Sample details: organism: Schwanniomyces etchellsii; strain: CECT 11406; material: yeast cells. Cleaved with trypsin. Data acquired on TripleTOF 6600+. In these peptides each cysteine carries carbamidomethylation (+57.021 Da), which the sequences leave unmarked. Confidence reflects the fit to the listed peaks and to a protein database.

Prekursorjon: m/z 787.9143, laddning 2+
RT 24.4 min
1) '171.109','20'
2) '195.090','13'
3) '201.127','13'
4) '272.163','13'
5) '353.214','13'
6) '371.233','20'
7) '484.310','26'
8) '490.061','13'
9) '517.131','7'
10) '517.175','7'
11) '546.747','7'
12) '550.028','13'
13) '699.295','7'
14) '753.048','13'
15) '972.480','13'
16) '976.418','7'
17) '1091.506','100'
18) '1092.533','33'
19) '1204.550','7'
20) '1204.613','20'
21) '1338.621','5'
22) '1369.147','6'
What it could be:
- LKELGYEYKFER (confidence 60%)
- something unlisted (confidence 40%)
Neutral mass: 1573.814 Da
Labelled peaks: 353.214 is b3-H2O | 371.233 is b3 | 484.310 is b4 | 1091.506 is y8 | 1204.613 is y9